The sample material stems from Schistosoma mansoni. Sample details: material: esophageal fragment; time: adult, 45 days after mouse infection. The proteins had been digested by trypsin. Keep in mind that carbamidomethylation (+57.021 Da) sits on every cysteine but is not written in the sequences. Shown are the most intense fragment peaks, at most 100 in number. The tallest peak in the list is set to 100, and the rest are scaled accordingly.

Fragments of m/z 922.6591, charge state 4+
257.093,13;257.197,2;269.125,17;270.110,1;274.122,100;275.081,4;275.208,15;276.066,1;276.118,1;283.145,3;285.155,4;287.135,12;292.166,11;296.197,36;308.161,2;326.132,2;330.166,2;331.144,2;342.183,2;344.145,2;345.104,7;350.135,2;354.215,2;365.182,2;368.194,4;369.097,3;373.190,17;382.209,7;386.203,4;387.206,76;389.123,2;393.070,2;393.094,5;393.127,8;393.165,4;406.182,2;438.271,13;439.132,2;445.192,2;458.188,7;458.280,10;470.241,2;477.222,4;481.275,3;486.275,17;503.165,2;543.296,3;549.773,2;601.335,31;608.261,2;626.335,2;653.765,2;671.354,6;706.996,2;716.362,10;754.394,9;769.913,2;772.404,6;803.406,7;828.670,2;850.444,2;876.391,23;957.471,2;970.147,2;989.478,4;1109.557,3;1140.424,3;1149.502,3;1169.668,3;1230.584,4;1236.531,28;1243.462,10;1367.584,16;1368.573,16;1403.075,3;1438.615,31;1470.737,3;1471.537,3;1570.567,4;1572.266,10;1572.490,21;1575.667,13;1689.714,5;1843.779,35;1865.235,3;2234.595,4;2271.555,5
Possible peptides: {"LCLVGQTIDDNLNNCNPGNHAMSCICDYYKK": "99%"}
Modified residues: only the fixed ones
Cleavages seen: 19 of 30
Peaks accounted for: 275.208 y2, 438.271 y3, 601.335 y4, 716.362 y5, 876.391 y6, 989.478 y7, 1149.502 y8, 1236.531 y9, 1367.584 y10, 1438.615 y11, 1575.667 y12, 1689.714 y13, 1843.779 y15, 274.122 b2, 387.206 b3, 486.275 b4, 543.296 b5, 671.354 b6, 772.404 b7, 257.197 y2-H2O, 754.394 b7-H2O, 458.280 a4, 269.125 int NPG, 275.081 int NC, 276.066 int CD, 285.155 int VGQ, 287.135 int GQT, 292.166 int YK, 330.166 int TID, 344.145 int IDD, 345.104 int DDN, 373.190 int CLV, 386.203 int VGQT, 389.123 int NNC, 406.182 int PGNH, 445.192 int TIDD, 458.188 int IDDN, 477.222 int PGNHA, 503.165 int NNCN, 608.261 int PGNHAM